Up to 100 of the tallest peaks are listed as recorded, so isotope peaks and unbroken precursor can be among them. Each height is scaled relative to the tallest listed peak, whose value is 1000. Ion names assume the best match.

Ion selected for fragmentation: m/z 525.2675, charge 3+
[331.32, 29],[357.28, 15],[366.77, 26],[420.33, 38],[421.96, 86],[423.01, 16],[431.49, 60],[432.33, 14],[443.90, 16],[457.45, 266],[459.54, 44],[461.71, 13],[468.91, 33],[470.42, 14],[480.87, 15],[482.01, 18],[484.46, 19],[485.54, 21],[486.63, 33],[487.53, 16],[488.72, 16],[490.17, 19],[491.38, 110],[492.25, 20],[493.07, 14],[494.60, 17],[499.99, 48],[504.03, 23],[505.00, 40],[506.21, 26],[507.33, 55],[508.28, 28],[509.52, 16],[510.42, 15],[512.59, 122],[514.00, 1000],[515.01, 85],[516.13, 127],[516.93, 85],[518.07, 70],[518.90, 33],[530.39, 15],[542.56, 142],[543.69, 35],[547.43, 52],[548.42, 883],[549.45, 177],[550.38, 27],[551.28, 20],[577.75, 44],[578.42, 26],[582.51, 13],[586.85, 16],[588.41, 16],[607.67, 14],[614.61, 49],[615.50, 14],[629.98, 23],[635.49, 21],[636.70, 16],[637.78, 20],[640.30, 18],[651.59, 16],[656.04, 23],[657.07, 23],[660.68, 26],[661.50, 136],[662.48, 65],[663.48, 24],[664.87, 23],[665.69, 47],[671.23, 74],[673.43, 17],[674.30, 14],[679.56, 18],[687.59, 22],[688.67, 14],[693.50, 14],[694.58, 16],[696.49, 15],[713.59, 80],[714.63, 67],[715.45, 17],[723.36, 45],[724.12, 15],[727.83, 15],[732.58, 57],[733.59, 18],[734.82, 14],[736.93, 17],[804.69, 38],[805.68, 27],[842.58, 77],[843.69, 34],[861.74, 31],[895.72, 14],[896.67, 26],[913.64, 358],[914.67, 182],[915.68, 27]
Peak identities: 420.33: y4+, 491.38: y5+, 548.42: y6+, 661.50: y7+, 331.32: y7++, 732.58: y8+, 431.49: y9++, 713.59: b6+, 842.58: b7+, 421.96: b7++, 913.64: b8+, 457.45: b8++, 514.00: b9++, 542.56: b10++, 492.25: y5+ isotope, 549.45: y6+ isotope, 662.48: y7+ isotope, 733.59: y8+ isotope, 843.69: b7+ isotope, 914.67: b8+ isotope
Best candidate: WINEAVEAIGADASK
Assignment confidence: almost certain, 99%
Mods: none; Chemical formula: C69H108N18O24; Theoretical neutral mass: 1572.7784 Da; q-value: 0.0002

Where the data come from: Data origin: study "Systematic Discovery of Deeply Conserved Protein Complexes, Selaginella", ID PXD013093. Sample: Selaginella moellendorffii. Conditions of this sample: run type: fraction series; material: green tissue; extract: native protein extract, size exclusion chromatography; fraction: SEC fraction 23. enzyme=trypsin. MS/MS acquired on Orbitrap Fusion Lumos. Fragment tolerance: 0.5 m/z.